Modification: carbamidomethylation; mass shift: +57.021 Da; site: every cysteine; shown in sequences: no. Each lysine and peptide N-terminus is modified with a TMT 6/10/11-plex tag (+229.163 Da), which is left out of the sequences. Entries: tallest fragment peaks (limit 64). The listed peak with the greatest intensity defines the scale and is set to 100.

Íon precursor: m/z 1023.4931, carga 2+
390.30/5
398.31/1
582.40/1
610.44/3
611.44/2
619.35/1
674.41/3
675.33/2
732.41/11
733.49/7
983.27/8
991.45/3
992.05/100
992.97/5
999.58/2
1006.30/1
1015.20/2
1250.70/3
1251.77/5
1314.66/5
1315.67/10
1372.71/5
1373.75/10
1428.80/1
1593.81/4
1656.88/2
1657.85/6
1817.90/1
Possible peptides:
- PAM[Oxidation]EPGNGSLDLGGDSAGR	90%
PTMs: oxidation on M3 | Chemical formula: C80[13C]4H137N24[15N]O32S | Cleavages seen: 6 of 18 | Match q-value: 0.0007 | Protein match: Heterogeneous nuclear ribonucleoprotein U (HNRNPU, Q00839) | Protein's organism: Homo sapiens | Stretches of unproven order: P1-A2, M3-E4, P5-G8, S9-D11, G13-D15, S16-R19
Peak identities: 390.30 y4; 619.35 y7; 732.41 y8; 1372.71 y15; 398.31 b2; 674.41 b4; 999.58 b8; 1314.66 b11; 1656.88 b15; 675.33 b4 isotope

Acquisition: The analysed material came from Homo sapiens. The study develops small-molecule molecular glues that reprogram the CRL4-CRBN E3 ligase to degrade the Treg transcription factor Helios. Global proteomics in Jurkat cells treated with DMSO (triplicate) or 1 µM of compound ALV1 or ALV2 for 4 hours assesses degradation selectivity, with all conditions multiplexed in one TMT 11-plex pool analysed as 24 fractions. Digestion was done with trypsin. Run on Orbitrap Fusion Lumos, fragmented with CID. MS2 resolution: low (0.5 m/z tolerance).